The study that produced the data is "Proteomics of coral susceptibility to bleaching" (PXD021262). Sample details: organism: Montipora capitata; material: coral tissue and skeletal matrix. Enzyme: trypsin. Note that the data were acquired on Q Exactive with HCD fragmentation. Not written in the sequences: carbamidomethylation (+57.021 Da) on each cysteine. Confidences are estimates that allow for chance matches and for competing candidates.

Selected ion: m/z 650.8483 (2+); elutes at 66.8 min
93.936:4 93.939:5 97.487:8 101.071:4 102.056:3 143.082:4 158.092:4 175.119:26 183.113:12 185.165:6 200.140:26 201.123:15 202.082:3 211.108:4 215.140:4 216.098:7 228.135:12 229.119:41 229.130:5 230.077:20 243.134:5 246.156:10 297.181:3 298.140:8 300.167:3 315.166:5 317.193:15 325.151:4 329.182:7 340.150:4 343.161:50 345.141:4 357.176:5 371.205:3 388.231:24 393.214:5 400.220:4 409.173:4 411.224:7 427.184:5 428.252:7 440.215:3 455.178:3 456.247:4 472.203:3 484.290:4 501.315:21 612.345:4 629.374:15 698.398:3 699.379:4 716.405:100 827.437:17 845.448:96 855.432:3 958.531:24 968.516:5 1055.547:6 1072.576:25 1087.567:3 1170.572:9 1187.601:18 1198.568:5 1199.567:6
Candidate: IDNLESQLAAAR
Certainty: confident, 99%
Runners-up: none
PTMs: none | Chemical formula: C54H93N17O20 | Monoisotopic mass: 1299.6783 Da | Error: +2.9 ppm | Matched intensity: 87% | Bond coverage: 11 of 11 | Neutral mass: 1299.682 Da
Ion assignments:
175.119  y1+ +R
246.156  y2+ +A
317.193  y3+ +A
388.231  y4+ +A
501.315  y5+ +L
629.374  y6+ +Q
716.405  y7+ +S
845.448  y8+ +E
958.531  y9+ +L
1072.576  y10+ +N
1187.601  y11+ +D
229.119  b2+ +ID
343.161  b3+ +N
456.247  b4+ +L
1055.547  b10+
158.092  y1-NH3+
229.130  y2-NH3+
300.167  y3-NH3+
371.205  y4-NH3+
484.290  y5-NH3+
612.345  y6-NH3+
698.398  y7-H2O+
699.379  y7-NH3+
827.437  y8-H2O+
1170.572  y11-NH3+
211.108  b2-H2O+
325.151  b3-H2O+
201.123  a2+
315.166  a3+
428.252  a4+
143.082  int AA
200.140  int NL-CO
202.082  int DN-CO
215.140  int LE-CO
216.098  int SQ
228.135  int NL
230.077  int DN
243.134  int LE
329.182  int SQL
345.141  int ESQ
357.176  int NLE
400.220  int SQLA
472.203  int DNLE
101.071  Q immonium
102.056  E immonium